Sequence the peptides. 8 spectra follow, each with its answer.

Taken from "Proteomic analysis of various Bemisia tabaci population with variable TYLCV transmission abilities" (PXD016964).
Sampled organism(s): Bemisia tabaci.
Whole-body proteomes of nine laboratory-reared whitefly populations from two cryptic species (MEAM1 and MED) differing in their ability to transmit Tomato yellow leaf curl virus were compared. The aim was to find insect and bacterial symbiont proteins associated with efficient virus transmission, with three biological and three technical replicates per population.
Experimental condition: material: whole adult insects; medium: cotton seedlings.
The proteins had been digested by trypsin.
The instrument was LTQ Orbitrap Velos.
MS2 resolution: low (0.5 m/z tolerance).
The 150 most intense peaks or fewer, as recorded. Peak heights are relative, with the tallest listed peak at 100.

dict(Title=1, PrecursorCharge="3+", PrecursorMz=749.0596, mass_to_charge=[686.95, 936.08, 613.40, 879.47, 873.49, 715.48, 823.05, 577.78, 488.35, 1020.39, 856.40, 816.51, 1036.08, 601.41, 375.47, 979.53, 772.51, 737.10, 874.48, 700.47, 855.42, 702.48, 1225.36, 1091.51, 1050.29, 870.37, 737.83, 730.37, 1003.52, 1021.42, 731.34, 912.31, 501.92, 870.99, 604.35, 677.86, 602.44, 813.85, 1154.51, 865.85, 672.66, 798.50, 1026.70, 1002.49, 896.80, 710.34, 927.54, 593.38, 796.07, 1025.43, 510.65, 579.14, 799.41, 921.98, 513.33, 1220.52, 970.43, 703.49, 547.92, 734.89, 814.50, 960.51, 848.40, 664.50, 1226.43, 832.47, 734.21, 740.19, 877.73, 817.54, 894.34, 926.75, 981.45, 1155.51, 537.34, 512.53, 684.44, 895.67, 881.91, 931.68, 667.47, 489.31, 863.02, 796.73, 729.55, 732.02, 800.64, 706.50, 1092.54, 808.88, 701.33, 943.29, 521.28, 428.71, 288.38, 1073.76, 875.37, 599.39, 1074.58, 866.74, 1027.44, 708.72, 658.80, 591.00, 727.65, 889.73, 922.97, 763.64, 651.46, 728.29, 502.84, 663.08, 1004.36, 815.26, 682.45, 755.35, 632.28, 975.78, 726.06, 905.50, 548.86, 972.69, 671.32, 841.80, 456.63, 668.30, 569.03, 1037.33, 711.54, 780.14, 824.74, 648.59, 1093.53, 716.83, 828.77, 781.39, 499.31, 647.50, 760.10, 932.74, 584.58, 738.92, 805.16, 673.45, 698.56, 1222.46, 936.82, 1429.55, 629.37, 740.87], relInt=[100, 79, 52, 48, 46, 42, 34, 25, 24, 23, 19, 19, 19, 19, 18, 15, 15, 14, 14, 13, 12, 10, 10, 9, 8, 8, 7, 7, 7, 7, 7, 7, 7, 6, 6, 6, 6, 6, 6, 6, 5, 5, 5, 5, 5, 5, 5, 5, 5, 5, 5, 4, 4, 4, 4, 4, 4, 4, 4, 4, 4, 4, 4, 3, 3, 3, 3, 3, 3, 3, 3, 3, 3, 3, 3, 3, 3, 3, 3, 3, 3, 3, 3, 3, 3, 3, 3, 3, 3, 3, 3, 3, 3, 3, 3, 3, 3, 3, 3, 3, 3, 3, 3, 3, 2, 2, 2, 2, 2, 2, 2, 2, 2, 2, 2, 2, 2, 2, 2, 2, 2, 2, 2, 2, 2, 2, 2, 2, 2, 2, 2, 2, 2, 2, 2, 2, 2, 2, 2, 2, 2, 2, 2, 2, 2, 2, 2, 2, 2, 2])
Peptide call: KHEALMSDLEAFGNTILSLR (prob. 99%)
Molecular formula: C98H161N27O31S; Theoretical neutral mass: 2244.1573 Da; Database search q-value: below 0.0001
What each peak is:
686.95 → b12^2
936.08 → b17^2
613.40 → b11^2
879.47 → b16^2
873.49 → y8
715.48 → b13^2
823.05 → b15^2
577.78 → b10^2
488.35 → y4
856.40 → y8-NH3
816.51 → y7
1036.08 → b19^2
601.41 → y5
979.53 → b18^2
772.51 → b14^2
874.48 → y8 M+1
700.47 → y19-H2O^3
855.42 → y8-H2O
702.48 → y6
1091.51 → y10
1050.29 → y19-H2O^2
602.44 → y5 M+1
1154.51 → b10
798.50 → y7-H2O
710.34 → b6
1025.43 → b9
703.49 → y6 M+1
817.54 → y7 M+1
1155.51 → b10 M+1
684.44 → y6-H2O
489.31 → y4 M+1
1092.54 → y10 M+1

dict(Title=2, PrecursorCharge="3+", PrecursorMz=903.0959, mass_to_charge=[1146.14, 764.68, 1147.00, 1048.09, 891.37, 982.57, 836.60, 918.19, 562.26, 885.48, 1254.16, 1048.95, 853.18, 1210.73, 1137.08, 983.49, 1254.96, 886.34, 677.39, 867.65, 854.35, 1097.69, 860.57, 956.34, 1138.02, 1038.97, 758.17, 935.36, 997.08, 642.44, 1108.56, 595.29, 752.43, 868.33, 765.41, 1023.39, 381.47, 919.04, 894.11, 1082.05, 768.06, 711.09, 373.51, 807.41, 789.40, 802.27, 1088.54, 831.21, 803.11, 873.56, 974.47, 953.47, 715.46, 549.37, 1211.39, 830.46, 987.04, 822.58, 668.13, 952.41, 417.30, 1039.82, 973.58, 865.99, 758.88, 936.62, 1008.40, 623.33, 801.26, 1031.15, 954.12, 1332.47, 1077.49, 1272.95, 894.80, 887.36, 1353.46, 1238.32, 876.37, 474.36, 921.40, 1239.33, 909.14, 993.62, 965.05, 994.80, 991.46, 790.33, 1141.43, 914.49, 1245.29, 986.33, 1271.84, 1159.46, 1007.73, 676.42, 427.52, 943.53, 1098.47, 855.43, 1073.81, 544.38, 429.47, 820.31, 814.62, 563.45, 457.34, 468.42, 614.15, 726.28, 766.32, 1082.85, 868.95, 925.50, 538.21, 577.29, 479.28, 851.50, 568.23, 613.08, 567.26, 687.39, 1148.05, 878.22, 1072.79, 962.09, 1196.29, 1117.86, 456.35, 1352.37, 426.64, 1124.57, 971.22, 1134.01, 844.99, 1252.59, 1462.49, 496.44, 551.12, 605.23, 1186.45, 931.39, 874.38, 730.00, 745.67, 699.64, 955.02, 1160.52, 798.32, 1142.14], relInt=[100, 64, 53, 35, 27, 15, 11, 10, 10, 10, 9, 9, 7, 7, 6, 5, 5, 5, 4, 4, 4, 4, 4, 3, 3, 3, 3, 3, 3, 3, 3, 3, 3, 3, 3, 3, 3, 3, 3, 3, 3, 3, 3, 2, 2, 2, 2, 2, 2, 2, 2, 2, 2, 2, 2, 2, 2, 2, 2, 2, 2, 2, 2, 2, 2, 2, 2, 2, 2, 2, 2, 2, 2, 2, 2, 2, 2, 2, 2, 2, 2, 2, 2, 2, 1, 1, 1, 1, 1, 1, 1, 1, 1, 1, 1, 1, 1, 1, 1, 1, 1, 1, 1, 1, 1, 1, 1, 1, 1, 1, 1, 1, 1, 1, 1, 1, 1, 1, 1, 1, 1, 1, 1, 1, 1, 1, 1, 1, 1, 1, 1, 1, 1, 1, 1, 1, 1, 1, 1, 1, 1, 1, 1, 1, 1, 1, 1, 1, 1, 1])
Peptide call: EASEPVMETEALHGTSGEHLKTPEK (prob. 90%)
Molecular formula: C114H183N31O43S; Theoretical neutral mass: 2706.2807 Da; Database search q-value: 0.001
What each peak is:
1146.14 → y21^2
764.68 → y21^3
1048.09 → y19^2
982.57 → y18^2
836.60 → y23^3
918.19 → y17^2
1254.16 → y23^2
1210.73 → y22^2
867.65 → y16^2
1097.69 → y20^2
956.34 → b9-H2O
997.08 → b19^2
642.44 → y12^2
595.29 → b6-H2O
711.09 → y13^2
873.56 → b8
974.47 → b9
715.46 → y6
417.30 → b4
874.38 → b8 M+1

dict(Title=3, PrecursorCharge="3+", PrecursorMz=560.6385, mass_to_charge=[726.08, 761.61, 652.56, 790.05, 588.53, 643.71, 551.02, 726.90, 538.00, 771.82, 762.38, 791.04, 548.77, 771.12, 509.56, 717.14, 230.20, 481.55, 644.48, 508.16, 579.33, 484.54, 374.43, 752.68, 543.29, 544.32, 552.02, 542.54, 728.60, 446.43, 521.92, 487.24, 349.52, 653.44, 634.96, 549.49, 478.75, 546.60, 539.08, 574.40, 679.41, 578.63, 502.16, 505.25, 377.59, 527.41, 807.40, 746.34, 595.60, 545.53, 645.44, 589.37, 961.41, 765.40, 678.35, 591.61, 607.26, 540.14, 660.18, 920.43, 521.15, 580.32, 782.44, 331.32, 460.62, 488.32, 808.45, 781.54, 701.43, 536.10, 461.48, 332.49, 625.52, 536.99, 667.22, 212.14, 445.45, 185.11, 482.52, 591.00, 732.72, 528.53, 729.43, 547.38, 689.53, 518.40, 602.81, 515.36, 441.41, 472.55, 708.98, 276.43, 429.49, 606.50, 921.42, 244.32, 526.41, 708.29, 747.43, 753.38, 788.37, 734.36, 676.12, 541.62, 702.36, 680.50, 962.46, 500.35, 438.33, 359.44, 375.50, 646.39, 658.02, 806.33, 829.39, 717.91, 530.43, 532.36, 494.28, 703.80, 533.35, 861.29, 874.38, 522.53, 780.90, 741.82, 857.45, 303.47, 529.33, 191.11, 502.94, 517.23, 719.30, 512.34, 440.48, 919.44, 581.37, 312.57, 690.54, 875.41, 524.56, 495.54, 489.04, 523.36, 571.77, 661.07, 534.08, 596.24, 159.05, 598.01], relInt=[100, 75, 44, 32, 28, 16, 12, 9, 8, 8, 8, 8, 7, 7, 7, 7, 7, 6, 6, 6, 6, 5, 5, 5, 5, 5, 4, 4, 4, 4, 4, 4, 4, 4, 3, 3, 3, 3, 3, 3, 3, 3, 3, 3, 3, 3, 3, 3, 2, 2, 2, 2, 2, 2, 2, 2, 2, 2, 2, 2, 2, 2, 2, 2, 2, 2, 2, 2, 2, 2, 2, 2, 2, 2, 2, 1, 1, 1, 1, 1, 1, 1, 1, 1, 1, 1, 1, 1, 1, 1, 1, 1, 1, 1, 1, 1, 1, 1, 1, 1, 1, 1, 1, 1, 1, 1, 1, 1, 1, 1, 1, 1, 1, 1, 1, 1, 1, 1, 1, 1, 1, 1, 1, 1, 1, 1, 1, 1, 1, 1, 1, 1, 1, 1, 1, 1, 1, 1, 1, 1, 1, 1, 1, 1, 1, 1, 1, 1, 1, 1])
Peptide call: TGAFQTISQTAEAVKK (prob. 99%)
Molecular formula: C73H122N20O25; Theoretical neutral mass: 1678.8890 Da; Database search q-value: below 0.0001
What each peak is:
726.08 → y13^2
761.61 → y14^2
652.56 → y12^2
790.05 → y15^2
588.53 → y11^2
643.71 → y12-H2O^2 or y12-NH3^2
538.00 → y10^2
230.20 → b3
487.24 → b5-H2O
574.40 → y5
505.25 → b5
746.34 → y7
961.41 → y9
747.43 → y7 M+1
962.46 → y9 M+1

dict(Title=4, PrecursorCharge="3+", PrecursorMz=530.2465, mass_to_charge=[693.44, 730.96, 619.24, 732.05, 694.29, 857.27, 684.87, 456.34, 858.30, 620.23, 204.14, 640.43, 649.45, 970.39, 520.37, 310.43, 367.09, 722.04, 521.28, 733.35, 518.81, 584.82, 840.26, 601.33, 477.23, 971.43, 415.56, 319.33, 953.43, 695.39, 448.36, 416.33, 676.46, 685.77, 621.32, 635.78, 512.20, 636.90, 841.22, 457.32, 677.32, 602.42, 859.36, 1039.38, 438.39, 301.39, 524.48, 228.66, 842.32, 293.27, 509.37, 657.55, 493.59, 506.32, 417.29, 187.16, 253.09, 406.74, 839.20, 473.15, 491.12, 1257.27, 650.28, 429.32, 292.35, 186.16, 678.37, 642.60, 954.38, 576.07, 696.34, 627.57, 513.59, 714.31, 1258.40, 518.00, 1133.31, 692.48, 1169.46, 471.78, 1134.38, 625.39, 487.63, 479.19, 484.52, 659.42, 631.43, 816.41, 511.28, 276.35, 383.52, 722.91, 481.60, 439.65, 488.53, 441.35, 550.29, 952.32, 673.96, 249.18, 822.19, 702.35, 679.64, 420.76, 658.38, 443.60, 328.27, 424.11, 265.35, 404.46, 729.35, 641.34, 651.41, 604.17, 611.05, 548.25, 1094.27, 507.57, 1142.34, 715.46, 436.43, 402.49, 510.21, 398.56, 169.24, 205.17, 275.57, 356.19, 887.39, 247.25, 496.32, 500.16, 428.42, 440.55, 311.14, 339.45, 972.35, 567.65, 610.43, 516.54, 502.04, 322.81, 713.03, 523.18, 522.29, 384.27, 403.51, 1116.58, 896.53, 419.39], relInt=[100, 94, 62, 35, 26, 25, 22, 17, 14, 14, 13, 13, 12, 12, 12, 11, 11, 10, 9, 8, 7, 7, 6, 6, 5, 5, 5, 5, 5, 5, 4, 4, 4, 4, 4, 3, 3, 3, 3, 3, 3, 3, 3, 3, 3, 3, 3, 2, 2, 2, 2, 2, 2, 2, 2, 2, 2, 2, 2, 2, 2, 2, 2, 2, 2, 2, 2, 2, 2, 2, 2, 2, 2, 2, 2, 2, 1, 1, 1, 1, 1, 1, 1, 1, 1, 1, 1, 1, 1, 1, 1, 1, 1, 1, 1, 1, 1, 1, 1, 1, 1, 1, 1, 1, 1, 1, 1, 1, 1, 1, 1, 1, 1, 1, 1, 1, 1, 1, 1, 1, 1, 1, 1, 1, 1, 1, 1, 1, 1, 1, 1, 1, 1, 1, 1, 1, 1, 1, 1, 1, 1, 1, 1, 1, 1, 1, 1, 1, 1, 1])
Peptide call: KYEESGYIYHDGK (prob. 99%)
Molecular formula: C72H101N17O24; Theoretical neutral mass: 1587.7205 Da; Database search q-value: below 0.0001
What each peak is:
693.44 → b11^2
730.96 → y12^2
619.24 → y5
857.27 → b7
456.34 → y4
858.30 → b7 M+1
204.14 → y2
640.43 → y11-H2O^2
649.45 → y11^2
970.39 → b8
520.37 → y9^2
310.43 → y5^2 or b5-H2O^2
367.09 → y6^2
722.04 → b12^2 or y12-H2O^2
584.82 → y10^2
840.26 → b7-NH3
601.33 → y5-H2O
971.43 → b8 M+1
953.43 → b8-NH3
448.36 → y7^2
635.78 → b10^2
841.22 → b7-NH3 M+1
457.32 → y4 M+1
602.42 → y5-H2O M+1
1039.38 → y9
228.66 → y4^2
954.38 → b8-NH3 M+1

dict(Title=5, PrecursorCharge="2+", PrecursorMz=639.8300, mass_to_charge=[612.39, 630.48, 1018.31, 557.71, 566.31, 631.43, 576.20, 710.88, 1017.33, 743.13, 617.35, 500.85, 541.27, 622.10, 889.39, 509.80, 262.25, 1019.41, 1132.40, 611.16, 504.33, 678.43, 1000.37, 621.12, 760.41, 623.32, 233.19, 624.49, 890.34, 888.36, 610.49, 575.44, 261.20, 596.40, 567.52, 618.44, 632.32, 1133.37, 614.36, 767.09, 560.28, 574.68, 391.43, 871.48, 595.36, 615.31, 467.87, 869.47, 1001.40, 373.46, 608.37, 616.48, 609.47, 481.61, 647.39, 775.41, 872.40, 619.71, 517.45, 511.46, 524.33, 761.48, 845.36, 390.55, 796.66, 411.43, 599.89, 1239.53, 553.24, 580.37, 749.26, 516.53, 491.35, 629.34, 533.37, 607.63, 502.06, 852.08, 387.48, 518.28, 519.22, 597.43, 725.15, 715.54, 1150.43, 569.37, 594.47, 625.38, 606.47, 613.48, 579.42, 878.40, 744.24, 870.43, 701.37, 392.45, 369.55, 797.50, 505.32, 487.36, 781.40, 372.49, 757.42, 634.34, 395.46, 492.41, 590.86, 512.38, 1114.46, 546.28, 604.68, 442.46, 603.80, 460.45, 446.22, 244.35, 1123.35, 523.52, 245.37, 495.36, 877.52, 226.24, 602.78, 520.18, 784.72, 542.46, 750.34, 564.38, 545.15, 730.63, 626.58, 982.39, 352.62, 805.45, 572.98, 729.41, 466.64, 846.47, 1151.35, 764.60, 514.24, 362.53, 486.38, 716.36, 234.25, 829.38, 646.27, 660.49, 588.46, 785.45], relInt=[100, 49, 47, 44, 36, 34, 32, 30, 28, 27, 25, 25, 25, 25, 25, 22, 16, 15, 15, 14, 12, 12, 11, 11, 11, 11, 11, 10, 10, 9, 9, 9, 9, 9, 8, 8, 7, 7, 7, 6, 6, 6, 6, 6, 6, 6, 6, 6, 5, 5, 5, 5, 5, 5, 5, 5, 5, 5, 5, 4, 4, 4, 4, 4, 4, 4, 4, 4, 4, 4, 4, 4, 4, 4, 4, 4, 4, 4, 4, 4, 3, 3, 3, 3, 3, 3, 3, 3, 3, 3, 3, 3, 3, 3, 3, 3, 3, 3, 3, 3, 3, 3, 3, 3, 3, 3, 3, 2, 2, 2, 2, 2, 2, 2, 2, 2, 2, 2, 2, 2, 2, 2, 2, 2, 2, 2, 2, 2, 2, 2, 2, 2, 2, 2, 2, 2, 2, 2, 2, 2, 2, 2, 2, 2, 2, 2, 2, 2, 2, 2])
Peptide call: FLEEQKLEDK (prob. 99%)
Molecular formula: C57H91N13O20; Theoretical neutral mass: 1277.6503 Da; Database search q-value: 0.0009
What each peak is:
630.48 → precursor-H2O^2
1018.31 → y8
566.31 → y9^2
1017.33 → b8
889.39 → y7
509.80 → y8^2
262.25 → y2
1019.41 → y8 M+1
1132.40 → b9
504.33 → y4
1000.37 → b8-NH3 or y8-H2O
760.41 → y6
233.19 → a2
890.34 → y7 M+1
888.36 → b7
261.20 → b2
1133.37 → b9 M+1
647.39 → b5
775.41 → b6
761.48 → y6 M+1
505.32 → y4 M+1
757.42 → b6-H2O

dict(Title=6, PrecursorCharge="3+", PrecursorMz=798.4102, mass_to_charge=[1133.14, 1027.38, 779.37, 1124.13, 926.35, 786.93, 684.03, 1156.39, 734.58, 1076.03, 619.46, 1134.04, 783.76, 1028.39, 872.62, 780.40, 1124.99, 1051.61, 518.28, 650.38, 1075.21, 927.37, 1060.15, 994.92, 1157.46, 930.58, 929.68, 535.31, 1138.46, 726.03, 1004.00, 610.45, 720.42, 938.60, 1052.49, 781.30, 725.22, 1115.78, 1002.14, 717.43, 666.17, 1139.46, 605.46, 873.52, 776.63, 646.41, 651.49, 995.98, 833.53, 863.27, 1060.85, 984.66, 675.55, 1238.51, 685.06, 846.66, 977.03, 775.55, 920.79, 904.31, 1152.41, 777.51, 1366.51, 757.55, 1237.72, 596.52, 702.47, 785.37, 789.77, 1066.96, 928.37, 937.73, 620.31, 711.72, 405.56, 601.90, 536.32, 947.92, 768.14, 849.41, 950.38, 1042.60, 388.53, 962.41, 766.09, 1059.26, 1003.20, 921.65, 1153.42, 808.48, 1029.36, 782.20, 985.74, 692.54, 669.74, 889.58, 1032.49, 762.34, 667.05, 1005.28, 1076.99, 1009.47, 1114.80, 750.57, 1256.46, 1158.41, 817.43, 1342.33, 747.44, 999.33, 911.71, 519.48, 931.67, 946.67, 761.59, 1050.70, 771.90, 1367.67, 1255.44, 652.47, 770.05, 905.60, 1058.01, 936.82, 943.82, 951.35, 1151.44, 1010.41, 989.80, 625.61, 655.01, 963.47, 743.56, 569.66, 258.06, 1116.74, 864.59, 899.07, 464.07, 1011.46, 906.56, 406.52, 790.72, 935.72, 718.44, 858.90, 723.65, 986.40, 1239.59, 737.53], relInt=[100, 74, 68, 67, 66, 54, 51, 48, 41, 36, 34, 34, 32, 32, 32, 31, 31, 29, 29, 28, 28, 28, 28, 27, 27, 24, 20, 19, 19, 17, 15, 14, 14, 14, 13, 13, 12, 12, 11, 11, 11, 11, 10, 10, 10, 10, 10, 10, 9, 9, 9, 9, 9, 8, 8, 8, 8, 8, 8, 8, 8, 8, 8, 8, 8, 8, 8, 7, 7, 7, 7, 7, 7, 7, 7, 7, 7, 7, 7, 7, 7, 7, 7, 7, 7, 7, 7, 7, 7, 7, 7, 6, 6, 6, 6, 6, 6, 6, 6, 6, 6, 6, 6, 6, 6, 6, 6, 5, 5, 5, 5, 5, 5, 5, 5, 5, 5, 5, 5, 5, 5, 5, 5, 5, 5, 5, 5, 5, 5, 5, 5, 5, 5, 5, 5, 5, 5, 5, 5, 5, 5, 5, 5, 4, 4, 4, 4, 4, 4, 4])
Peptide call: KYILKEEFSVETFEDFLQK (prob. 99%)
Molecular formula: C113H169N23O34; Theoretical neutral mass: 2392.2202 Da; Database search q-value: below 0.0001
What each peak is:
1133.14 → y18^2
1027.38 → y8
779.37 → y6
1124.13 → b18^2
926.35 → y7
684.03 → b11^2
1156.39 → y9
734.58 → b12^2
619.46 → b10^2
1028.39 → y8 M+1
872.62 → b14^2
780.40 → y6 M+1
1051.61 → b8 or y17^2
518.28 → b4
650.38 → y5
927.37 → y7 M+1
1060.15 → b17^2
1157.46 → y9 M+1
535.31 → y4
1138.46 → b9 or y9-H2O
610.45 → b10-H2O^2
938.60 → y15^2
646.41 → b5
651.49 → y5 M+1
775.55 → b6
904.31 → b7
1237.72 → b10
536.32 → y4 M+1
519.48 → b4 M+1

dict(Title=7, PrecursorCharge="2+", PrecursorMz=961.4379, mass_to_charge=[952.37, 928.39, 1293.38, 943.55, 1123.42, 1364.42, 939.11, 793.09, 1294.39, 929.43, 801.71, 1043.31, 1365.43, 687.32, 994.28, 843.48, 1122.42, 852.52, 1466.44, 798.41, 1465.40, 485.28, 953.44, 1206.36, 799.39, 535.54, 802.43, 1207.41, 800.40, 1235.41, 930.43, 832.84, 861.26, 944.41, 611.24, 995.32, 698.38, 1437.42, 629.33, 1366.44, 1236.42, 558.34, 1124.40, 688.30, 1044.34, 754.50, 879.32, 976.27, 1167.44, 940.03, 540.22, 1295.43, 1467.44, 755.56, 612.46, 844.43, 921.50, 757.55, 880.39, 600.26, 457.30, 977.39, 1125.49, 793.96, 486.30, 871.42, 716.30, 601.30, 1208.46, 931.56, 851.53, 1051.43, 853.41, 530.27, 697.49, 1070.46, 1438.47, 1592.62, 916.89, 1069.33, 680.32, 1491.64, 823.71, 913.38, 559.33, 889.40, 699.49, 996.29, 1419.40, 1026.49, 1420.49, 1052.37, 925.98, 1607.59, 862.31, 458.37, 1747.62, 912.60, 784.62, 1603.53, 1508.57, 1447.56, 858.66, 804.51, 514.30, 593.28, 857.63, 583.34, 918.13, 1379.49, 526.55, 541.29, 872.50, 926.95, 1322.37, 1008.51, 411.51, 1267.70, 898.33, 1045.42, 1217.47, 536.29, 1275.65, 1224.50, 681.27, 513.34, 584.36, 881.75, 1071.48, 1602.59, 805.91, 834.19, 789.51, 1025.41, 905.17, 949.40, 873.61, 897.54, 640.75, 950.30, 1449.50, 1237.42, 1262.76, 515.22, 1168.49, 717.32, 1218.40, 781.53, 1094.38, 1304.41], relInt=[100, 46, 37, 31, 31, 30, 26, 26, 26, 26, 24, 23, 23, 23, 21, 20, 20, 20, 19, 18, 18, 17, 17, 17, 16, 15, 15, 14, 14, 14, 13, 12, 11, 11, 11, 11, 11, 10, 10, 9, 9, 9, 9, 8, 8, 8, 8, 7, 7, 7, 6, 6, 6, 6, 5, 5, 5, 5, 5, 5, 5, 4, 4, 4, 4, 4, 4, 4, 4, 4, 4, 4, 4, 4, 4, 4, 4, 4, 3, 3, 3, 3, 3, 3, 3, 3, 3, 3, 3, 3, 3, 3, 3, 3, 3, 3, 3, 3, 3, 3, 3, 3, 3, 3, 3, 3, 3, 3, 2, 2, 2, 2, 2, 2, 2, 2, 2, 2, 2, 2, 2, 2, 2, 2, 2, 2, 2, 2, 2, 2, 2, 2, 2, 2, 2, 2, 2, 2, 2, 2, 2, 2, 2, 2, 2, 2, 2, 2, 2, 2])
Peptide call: AFTHTASYDGAISDYFR (prob. 99%)
Molecular formula: C87H120N22O28; Theoretical neutral mass: 1920.8642 Da; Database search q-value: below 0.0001
What each peak is:
952.37 → precursor-H2O^2
928.39 → y8
1293.38 → y11
1364.42 → y12
1294.39 → y11 M+1
929.43 → y8 M+1
801.71 → y14^2
1043.31 → y9
1365.43 → y12 M+1
687.32 → y5
994.28 → b9
843.48 → y15-H2O^2
1122.42 → b11
852.52 → y15^2
1466.44 → y13 M+1
1465.40 → y13
485.28 → y3
1206.36 → y10
1207.41 → y10 M+1
1235.41 → b12
861.26 → b8-H2O
611.24 → b6-H2O
995.32 → b9 M+1
698.38 → b7-H2O
1437.42 → b14
629.33 → b6
1236.42 → b12 M+1
558.34 → b5
688.30 → y5 M+1
1044.34 → y9 M+1
879.32 → b8
976.27 → b9-H2O
540.22 → b5-H2O
880.39 → b8 M+1
600.26 → y4
977.39 → b9-H2O M+1
486.30 → y3 M+1
871.42 → y7
716.30 → b7
1051.43 → b10
1438.47 → b14 M+1
559.33 → b5 M+1
699.49 → b7-H2O M+1
1419.40 → b14-H2O
1420.49 → b14-H2O M+1
1052.37 → b10 M+1
862.31 → b8-H2O M+1
1747.62 → b16
1447.56 → y13-H2O
541.29 → b5-H2O M+1
872.50 → y7 M+1
1322.37 → b13
1217.47 → b12-H2O
1602.59 → y14
1025.41 → y9-H2O
717.32 → b7 M+1
1218.40 → b12-H2O M+1
1304.41 → b13-H2O

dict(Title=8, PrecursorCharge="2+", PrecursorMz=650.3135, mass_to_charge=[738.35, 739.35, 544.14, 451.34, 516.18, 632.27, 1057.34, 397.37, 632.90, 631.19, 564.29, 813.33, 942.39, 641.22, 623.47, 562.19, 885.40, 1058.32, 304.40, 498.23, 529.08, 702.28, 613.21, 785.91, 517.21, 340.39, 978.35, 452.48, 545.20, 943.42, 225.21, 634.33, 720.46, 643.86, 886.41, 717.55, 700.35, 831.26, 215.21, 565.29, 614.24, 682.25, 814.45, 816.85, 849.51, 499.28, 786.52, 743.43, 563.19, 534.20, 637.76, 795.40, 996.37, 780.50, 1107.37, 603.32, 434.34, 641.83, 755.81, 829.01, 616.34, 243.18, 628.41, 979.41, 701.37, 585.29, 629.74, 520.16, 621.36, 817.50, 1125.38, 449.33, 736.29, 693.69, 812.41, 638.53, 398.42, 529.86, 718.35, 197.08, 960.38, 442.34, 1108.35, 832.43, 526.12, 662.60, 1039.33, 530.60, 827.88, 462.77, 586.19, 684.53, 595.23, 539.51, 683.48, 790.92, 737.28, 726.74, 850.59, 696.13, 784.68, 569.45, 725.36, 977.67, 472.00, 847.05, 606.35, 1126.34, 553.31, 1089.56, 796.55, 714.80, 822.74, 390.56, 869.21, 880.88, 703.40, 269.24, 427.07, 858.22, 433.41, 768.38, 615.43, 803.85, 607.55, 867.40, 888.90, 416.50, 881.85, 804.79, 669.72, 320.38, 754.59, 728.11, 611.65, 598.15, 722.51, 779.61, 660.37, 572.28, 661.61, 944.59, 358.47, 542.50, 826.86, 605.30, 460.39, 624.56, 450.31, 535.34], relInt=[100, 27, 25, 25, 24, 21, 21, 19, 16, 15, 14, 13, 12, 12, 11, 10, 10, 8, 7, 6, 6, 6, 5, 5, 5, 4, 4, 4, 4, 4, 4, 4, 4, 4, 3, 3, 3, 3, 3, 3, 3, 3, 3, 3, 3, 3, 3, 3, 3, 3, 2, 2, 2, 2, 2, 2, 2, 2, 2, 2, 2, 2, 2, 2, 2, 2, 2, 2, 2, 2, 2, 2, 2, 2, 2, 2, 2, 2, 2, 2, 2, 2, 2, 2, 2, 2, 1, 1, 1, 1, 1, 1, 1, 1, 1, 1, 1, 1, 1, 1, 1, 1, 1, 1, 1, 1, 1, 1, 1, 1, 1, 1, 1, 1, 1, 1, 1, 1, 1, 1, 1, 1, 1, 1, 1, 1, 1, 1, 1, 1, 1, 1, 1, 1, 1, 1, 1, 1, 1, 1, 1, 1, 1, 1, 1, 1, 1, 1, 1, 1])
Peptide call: ELDGFSSLFER (prob. 99%)
Molecular formula: C58H86N14O20; Theoretical neutral mass: 1298.6143 Da; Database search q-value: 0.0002
What each peak is:
738.35 → y6
739.35 → y6 M+1
544.14 → b5-H2O
451.34 → y3
632.27 → b6-NH3
1057.34 → y9
631.19 → b6-H2O
564.29 → y4
942.39 → y8
641.22 → precursor-H2O^2
562.19 → b5
885.40 → y7
1058.32 → y9 M+1
978.35 → b9-H2O
452.48 → y3 M+1
545.20 → b5-H2O M+1
943.42 → y8 M+1
225.21 → b2-H2O
634.33 → y5-NH3
886.41 → y7 M+1
831.26 → b8-H2O
215.21 → a2
565.29 → y4 M+1
849.51 → b8
563.19 → b5 M+1
534.20 → a5
996.37 → b9
1107.37 → b10-H2O
243.18 → b2
979.41 → b9-H2O M+1
1108.35 → b10-H2O M+1
832.43 → b8-H2O M+1
850.59 → b8 M+1